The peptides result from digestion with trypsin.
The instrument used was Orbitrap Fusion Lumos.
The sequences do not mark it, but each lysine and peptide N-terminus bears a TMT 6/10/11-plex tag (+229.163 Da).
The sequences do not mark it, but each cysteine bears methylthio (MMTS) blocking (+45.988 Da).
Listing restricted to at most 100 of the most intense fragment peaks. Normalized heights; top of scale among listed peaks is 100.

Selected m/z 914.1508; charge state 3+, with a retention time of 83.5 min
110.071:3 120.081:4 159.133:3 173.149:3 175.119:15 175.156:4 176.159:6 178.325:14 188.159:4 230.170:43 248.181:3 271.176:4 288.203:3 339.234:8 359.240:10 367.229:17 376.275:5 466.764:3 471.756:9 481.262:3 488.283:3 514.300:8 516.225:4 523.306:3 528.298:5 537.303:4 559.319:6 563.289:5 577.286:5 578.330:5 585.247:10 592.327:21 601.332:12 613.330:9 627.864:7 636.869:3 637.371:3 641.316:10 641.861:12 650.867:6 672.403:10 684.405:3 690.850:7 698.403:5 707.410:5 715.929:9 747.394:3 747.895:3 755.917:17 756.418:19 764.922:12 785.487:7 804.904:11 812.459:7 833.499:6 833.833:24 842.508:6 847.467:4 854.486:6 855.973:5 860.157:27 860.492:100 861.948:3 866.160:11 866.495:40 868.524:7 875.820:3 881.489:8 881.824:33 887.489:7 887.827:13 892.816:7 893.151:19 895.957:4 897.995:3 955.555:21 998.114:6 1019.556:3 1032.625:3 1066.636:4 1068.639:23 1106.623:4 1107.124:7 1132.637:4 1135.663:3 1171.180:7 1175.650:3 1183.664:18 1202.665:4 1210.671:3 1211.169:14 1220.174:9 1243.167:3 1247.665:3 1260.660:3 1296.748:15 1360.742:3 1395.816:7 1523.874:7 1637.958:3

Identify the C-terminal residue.
That is arginine (R).

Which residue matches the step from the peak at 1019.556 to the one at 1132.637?
With a residue mass of 113.084, leucine or isoleucine (L/I) matches the gap of 113.081.

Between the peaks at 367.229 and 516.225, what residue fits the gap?
A gap of 148.996 fits cysteine (C) with methylthio (MMTS) blocking, residue mass 148.997.

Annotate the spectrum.
y1+ +R at 175.119 | y2+ +I at 288.203 | y3+ +A at 359.240 | y4+ +E at 488.283 | y5+ +A at 559.319 | y6+ +L at 672.403 | y7+ +I at 785.487 | y8++ +M[Oxidation] at 466.764 | y9+ +S at 1019.556 | y10+ +I at 1132.637 | y11+ +D at 1247.665 | y12+ +I at 1360.742 | b1+ +H at 367.229 | b2+ +C at 516.225 | b5++ +S[Phospho]KI at 577.286 | b6++ +Q at 641.316 | b7++ +V at 690.850 | b8++ +I at 747.394 | b9++ +D at 804.904 | y2-NH3+ at 271.176 | y8-CH4SO+ at 868.524 | y9-CH4SO+ at 955.555 | y10-CH4SO+ at 1068.639 | y11-CH4SO+ at 1183.664 | y12-CH4SO+ at 1296.748 | y13-CH4SO+ at 1395.816 | y14-CH4SO+ at 1523.874 | b3-H3PO4+ at 585.247 | b4-H3PO4++ at 471.756 | b5-H3PO4++ at 528.298 | b6-H3PO4++ at 592.327 | b7-H3PO4++ at 641.861 | b8-H3PO4++ at 698.403 | b9-H3PO4++ at 755.917 | b10-H3PO4++ at 812.459 | b11-H3PO4++ at 855.973 | b11-H2O++ at 895.957 | a1+ at 339.234 | prec-H3PO4+++ at 881.489 | prec-CH4SO+++ at 892.816 | imm(H) at 110.071 | tag ion at 230.170 | b8++ isotope at 747.895 | b9-H3PO4++ isotope at 756.418 | prec-CH4SO+++ isotope at 893.151

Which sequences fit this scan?
HCS[Phospho]KIQVIDISM[Oxidation]ILAEAIR
How sure: confident

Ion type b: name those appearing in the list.
b1, b2, b5, b6, b7, b8 and b9.